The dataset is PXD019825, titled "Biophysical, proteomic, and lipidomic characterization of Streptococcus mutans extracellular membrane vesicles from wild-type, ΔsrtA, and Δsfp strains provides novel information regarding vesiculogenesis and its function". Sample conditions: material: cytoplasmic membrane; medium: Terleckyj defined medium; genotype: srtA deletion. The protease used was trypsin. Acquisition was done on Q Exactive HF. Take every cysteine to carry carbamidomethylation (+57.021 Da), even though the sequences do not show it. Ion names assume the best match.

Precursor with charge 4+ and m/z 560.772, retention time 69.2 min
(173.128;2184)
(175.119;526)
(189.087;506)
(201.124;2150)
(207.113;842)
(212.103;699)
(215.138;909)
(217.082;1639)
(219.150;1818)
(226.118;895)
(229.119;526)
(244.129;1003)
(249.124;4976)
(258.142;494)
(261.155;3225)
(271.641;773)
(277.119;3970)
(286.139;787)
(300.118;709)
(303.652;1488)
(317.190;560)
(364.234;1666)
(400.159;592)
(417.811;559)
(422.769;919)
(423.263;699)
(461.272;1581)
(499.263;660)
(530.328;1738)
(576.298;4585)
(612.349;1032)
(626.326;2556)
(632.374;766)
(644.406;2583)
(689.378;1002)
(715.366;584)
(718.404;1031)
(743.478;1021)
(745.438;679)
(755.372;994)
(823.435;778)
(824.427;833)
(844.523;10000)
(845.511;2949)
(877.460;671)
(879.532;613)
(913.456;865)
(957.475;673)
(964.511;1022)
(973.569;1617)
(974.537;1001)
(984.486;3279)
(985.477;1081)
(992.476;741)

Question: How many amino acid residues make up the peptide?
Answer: It contains 20 residues.

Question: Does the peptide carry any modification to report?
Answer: Negative.

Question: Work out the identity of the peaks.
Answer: {"261.155": "y2 +NK", "461.272": "y4 +TV", "576.298": "y5 +D", "689.378": "y6 +I", "877.460": "y8 +TS", "364.234": "b3 +ILH", "626.326": "b5 +FD", "755.372": "b6 +E", "984.486": "b9 +TGA", "244.129": "y2-NH3", "400.159": "int. HFD"}

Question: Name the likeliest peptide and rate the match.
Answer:
1) ILHFDETGAYTDTSIDTVNK	confident